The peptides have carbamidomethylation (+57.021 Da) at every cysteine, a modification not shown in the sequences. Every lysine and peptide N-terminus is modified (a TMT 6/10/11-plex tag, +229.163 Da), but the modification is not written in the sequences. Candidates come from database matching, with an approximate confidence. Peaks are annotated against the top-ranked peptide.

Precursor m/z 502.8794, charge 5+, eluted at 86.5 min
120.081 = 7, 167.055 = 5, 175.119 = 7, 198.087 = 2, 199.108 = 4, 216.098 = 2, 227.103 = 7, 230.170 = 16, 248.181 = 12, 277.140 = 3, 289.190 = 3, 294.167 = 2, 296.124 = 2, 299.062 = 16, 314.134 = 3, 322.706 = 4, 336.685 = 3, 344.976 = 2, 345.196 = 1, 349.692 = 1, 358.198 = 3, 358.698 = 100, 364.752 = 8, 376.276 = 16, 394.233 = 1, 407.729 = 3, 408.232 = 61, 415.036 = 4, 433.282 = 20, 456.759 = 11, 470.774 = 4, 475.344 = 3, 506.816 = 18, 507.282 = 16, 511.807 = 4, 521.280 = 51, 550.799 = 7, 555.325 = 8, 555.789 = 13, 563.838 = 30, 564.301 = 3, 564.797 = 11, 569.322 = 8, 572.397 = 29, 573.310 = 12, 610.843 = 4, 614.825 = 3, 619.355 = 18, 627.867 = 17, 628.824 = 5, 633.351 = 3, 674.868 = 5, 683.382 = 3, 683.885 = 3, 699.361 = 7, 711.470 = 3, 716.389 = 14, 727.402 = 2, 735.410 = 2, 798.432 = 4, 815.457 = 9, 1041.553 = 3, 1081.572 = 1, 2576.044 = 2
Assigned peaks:
- Imm-F, 120.081
- internal-NT-H2O, 198.087
- internal-PE-CO, 199.108
- internal-NT, 216.098
- internal-PE, 227.103
- whole tag, 230.170
- y5^3, 289.190
- internal-HR, 294.167
- internal-PES-H2O, 296.124
- internal-PES, 314.134
- b4-H2O^2, 349.692
- b4^2, 358.698
- y4^2, 364.752
- y1, 376.276
- b5^2, 408.232
- y5^2, 433.282
- b6^2, 456.759
- y2, 475.344
- y6^2, 506.816
- b7^2, 521.280
- y7-NH3^2, 555.325
- b8-H2O^2, 555.789
- y7^2, 563.838
- b8^2, 564.797
- y3, 572.397
- y8-NH3^2, 619.355
- y8^2, 627.867
- b9^2, 628.824
- y9-NH3^2, 683.382
- y9-NH3^2 iso1, 683.885
- b4-NH3, 699.361
- y4-NH3, 711.470
- b4, 716.389
- y10^2, 735.410
- b5-NH3, 798.432
- b5, 815.457
- b7, 1041.553
Proposed peptides:
* RNTDVPESQQNFHRPVK: 99%
Mods: only the fixed ones
Bonds covered: 13 of 16
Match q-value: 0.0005
From protein: PHD finger protein 3 (PHF3, Q92576)
Residues: 530-546
Organism: Homo sapiens
Observed mass: 2509.361 Da

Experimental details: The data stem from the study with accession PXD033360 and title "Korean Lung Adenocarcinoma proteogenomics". Taxon: Homo sapiens. Sample conditions: material: lung tissue; clinical group: never-smoker lung adenocarcinoma without EGFR or ALK alteration; extract: tryptic peptides, high-pH reversed-phase fraction, global proteome; fraction: 12. The sample was digested using trypsin. Measured on Q Exactive (HCD).